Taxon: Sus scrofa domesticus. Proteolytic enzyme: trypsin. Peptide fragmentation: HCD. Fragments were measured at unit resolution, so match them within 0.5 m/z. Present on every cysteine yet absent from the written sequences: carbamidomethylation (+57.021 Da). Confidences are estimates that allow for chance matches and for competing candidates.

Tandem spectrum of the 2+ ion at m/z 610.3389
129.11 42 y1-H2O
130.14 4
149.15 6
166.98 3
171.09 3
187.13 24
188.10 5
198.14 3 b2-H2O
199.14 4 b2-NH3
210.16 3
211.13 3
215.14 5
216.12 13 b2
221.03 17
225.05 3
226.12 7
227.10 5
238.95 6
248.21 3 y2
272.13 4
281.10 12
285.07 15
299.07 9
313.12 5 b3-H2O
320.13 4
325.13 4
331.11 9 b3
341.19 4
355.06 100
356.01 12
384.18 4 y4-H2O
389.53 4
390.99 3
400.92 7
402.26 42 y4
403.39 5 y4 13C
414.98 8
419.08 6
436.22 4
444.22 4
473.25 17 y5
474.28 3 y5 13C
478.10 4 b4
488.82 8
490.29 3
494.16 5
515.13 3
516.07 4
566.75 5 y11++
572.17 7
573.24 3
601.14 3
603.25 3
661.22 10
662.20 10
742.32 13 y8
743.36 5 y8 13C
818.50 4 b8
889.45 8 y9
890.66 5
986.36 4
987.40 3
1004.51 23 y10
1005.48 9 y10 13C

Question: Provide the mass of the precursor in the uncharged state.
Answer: Neutral mass: 1218.663 Da; formula: (m/z − 1.00728) × 2.

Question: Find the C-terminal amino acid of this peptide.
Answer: Lysine, written K.

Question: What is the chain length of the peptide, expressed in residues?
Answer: It contains 12 residues.

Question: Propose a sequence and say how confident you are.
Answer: SKDFGLVAPGTK - 99%

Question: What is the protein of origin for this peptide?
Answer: ADAM metallopeptidase domain 7 (A0A8D1X8J8), residues 597 to 608; number of other genes with the same peptide: 41.

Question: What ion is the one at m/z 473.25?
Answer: m/z: 473.25 | Ion: y5 | Description: the last 5 residues (APGTK), charge 1+

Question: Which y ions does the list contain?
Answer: y2, y4, y5, y8, y9, y10 and y11.